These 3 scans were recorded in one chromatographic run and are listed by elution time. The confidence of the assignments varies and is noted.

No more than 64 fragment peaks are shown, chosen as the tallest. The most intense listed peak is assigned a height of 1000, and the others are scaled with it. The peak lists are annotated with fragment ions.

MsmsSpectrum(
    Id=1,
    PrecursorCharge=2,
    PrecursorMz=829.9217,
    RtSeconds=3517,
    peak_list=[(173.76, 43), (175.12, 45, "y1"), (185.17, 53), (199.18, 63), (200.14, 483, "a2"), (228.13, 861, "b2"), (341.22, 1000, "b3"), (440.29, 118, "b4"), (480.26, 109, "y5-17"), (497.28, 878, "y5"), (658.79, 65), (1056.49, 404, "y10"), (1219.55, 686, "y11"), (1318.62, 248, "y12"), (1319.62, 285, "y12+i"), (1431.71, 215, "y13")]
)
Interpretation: [Carbamidomethyl]-VALVYGQMNEPPGAR
P(correct): 35%

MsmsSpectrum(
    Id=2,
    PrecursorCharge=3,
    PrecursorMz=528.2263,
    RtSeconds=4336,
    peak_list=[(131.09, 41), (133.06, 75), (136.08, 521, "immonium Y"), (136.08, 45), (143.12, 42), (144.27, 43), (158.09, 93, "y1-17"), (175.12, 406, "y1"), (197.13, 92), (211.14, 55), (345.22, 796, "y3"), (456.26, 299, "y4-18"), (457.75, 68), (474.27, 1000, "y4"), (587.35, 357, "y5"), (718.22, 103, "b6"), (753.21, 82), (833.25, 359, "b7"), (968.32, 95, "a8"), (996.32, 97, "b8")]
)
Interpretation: DQGTYEDYLEGLR, carrying an aluminium ion in place of three protons (+23.958 Da) at an undetermined site
P(correct): 90%

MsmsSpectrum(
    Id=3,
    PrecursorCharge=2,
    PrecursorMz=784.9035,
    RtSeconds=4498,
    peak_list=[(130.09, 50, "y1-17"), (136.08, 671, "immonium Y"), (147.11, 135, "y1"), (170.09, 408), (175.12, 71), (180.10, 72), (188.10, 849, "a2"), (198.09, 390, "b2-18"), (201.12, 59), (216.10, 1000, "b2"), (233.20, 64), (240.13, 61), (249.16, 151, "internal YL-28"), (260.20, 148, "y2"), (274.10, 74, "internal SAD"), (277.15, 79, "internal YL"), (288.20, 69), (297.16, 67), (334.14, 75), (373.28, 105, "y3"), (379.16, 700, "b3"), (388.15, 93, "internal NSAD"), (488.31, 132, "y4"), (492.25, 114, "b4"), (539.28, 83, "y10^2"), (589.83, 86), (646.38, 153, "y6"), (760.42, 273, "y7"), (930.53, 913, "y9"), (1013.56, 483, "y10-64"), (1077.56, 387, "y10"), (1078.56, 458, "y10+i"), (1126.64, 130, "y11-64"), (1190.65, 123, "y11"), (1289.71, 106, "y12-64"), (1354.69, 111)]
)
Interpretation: [Carbamidomethyl]-SAYLM[Oxidation]GLNSADLLK
P(correct): 75%

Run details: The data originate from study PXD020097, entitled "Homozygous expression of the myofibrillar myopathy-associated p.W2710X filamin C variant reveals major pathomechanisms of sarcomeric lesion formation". The sample material stems from Mus musculus. The sample: material: soleus muscle fiber sarcoplasm, laser-microdissected; extract: tryptic digest. Proteolytic enzyme: trypsin. Run on Q Exactive.